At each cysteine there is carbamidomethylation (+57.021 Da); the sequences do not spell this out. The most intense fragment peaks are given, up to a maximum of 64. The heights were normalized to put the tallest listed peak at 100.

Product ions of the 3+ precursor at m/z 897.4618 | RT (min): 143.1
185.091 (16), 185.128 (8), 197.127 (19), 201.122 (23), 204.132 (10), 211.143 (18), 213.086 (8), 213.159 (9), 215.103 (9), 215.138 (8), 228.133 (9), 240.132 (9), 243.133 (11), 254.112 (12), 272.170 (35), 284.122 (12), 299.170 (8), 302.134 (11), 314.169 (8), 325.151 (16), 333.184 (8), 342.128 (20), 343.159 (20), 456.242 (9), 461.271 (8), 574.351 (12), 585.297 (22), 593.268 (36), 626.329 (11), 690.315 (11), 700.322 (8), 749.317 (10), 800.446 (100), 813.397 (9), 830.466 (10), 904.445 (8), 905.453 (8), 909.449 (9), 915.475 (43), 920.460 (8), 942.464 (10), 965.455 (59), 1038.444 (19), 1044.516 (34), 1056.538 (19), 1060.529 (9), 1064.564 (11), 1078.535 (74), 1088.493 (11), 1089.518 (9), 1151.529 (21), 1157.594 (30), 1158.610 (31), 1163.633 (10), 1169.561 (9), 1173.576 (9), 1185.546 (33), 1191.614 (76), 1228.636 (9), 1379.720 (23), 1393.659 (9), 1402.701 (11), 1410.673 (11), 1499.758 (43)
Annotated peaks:
m/z 204.132: y2
m/z 461.271: y5
m/z 574.351: y6
m/z 800.446: y8
m/z 915.475: y9
m/z 1044.516: y10
m/z 1157.594: y11
m/z 1228.636: y12
m/z 1402.701: y14
m/z 1499.758: y15
m/z 965.455: b9
m/z 1078.535: b10
m/z 1191.614: b11
m/z 1060.529: b10-H2O
m/z 185.091: PS internal
m/z 185.128: AI internal
m/z 201.122: SL internal
m/z 211.143: LP internal
m/z 213.086: DP internal
m/z 215.138: LE-CO internal
m/z 243.133: LE internal
m/z 314.169: ALE internal
m/z 342.128: EDP internal
m/z 343.159: PSSA internal
m/z 456.242: PSSAL internal
Candidate: KYDLESASAILPSSALEDPELGSLGK
Est. probability: 90%
Modified residues: none; Mass error: -2.3 ppm; Explained intensity: 55%; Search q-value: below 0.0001; Protein match: Rab11 family-interacting protein 5 (Rab11fip5, Q8R361); Position in protein: 202-227

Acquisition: organism=Mus musculus. Proximity-labeled proteins enriched, separated by gel; gel slices reduced (DTT), alkylated (iodoacetamide), trypsin-digested in-gel, peptides extracted with 80% ACN/0.1% TFA; LC-MS/MS on Q Exactive. Enzyme used for proteolysis: trypsin. Spectra were recorded on Q Exactive using HCD fragmentation.